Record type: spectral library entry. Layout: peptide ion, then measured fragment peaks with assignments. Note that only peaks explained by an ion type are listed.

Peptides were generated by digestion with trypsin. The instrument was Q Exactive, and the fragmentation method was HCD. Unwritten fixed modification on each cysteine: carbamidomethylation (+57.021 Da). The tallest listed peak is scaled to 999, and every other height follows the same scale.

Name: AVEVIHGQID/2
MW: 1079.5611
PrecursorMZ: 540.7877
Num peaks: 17
84.045 43 imm. E-H2O
86.097 536 imm. L/I
102.055 46 imm. E
110.071 157 imm. H
134.045 128 y1
143.118 999 a2
171.113 363 b2
229.118 46 y2-H2O
247.128 63 y2
300.154 63 b3
323.146 65 HGQ internal
436.230 61 IHGQ internal
479.260 48 EVIH internal
569.267 93 y5
664.341 72 y6-H2O
834.445 70 b8
910.461 88 y8
Match confidence: confident

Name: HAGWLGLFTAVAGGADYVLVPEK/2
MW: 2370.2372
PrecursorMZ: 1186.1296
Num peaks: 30
199.107 109 PE-CO internal
209.103 210 b2
227.102 225 PE internal
248.114 68 b3-H2O
258.145 76 y2-H2O
266.124 61 b3
276.155 91 y2
301.113 91 GGAD internal
373.208 999 y3
424.207 98 a4
452.203 111 b4
472.277 123 y4
537.294 57 a5
565.287 135 b5
577.311 73 b11^2+
585.361 60 y5
622.309 72 b6
707.399 70 a7
735.394 143 b7
882.462 121 b8
1054.548 124 b10
1153.615 195 b11
1154.620 241 b11 iso1
1224.653 145 b12
1225.652 189 b12 iso1
1524.760 83 b16
1525.761 126 b16 iso1
1899.963 63 b19
1900.982 112 b19 iso1
1999.038 80 b20
Match confidence: confident

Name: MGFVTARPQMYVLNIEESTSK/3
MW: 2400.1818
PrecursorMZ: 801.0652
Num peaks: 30
185.165 250 VL-CO internal
189.069 524 b2
200.139 110 LN-CO internal
201.123 120 VT internal
213.159 251 VL internal
226.118 243 PQ internal
228.134 240 LN internal
234.145 307 y2
308.142 123 a3
335.192 245 y3
336.137 999 b3
422.224 418 y4
551.267 358 y5
560.275 146 b10^2+
680.309 536 y6
763.390 147 b7
793.393 279 y7
907.436 515 y8
933.474 218 y16^2+
975.491 132 y17-NH3^2+
983.998 715 y17^2+
988.505 171 b9
1020.520 493 y9
1033.534 380 y18^2+
1107.066 123 y19^2+
1119.548 272 b10
1135.578 318 y20^2+
1136.079 541 y20^2+ iso1
1282.609 214 b11
1381.674 133 b12
Match confidence: confident